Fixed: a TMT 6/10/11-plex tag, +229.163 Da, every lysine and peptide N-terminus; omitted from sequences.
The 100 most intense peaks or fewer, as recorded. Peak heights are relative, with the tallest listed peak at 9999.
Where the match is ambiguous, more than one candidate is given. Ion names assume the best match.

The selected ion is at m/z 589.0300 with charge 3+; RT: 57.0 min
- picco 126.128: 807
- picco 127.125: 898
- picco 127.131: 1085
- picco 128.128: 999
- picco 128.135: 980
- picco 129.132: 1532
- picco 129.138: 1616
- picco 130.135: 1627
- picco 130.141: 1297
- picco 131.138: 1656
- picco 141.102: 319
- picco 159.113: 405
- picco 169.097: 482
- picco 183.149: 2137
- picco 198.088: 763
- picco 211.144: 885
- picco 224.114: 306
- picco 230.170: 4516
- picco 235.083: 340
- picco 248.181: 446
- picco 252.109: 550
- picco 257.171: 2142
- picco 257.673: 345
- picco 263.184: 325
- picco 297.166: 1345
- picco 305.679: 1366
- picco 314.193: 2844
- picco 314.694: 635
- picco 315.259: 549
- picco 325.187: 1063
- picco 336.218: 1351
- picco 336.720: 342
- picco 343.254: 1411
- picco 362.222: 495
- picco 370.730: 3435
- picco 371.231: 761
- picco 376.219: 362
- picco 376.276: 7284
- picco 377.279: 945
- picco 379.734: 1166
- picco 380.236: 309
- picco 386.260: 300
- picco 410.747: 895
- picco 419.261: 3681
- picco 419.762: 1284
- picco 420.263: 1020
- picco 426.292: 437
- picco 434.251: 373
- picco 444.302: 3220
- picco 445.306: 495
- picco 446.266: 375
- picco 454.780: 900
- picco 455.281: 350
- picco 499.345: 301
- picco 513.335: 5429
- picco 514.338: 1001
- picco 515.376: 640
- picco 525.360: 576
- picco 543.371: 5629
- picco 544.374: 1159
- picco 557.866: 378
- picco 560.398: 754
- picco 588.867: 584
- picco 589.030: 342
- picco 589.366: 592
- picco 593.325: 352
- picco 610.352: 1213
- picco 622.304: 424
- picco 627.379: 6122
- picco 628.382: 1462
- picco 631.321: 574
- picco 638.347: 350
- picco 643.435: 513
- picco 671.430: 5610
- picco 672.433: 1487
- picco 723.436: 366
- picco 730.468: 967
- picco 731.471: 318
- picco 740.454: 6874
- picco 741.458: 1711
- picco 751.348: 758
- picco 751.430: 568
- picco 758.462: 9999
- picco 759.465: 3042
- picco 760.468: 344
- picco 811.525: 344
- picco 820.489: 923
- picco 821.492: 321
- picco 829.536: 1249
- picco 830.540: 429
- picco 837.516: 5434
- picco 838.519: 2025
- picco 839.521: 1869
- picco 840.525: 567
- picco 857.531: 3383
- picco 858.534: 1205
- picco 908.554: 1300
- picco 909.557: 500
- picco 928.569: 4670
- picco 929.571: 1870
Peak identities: reporter ion = 126.128; reporter ion = 127.125; reporter ion = 127.131; reporter ion = 128.128; reporter ion = 128.135; reporter ion = 129.132; reporter ion = 129.138; reporter ion = 130.135; reporter ion = 130.141; reporter ion = 131.138; internal AP-28 = 141.102; internal AP = 169.097; internal PI-28 = 183.149; internal PI = 211.144; internal NH-28 = 224.114; whole tag = 230.170; internal NH = 252.109; y2^2 = 257.171; y2^2+i = 257.673; y3-17^2 = 305.679; y3^2 = 314.193; y3^2+i = 314.694; a1 = 315.259; internal PIN = 325.187; b1 = 343.254; y4-17^2 = 362.222; y1 = 376.276; y1+i = 377.279; y5-17^2 = 410.747; y5^2 = 419.261; y5^2+i = 419.762; y5^2+2i = 420.263; b2-18 = 426.292; b2 = 444.302; b2+i = 445.306; y6-17^2 = 446.266; y6^2 = 454.780; y6^2+i = 455.281; y2 = 513.335; y2+i = 514.338; a3 = 515.376; b3-18 = 525.360; b3 = 543.371; b3+i = 544.374; prec^3 = 589.030; prec^3+i = 589.366; y3-17 = 610.352; y3 = 627.379; y3+i = 628.382; a4 = 643.435; b4 = 671.430; b4+i = 672.433; y4-17 = 723.436; a5 = 730.468; a5+i = 731.471; b5 = 758.462; b5+i = 759.465; b5+2i = 760.468; y5-17 = 820.489; y5-17+i = 821.492; a6 = 829.536; a6+i = 830.540; y5 = 837.516; y5+i = 838.519; y5+2i = 839.521; y5+3i = 840.525; b6 = 857.531; b6+i = 858.534; y6 = 908.554; y6+i = 909.557; b7 = 928.569; b7+i = 929.571
Potential peptides:
1. LTVQSVAPINHK, firm
PTMs: only the fixed ones; Theoretical neutral mass: 1764.0663 Da; Mass error: +1.0 ppm; Matched intensity: 83%; Backbone bonds with an ion: 10 of 11; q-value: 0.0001; Organism: Drosophila melanogaster; Precursor neutral mass: 1764.068 Da; Stretches of unproven order: P8-I9

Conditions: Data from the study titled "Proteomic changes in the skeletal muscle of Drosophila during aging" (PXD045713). The specimen is from Drosophila melanogaster. The proteins were cleaved with trypsin. Note that the data were acquired on Orbitrap Fusion with HCD fragmentation.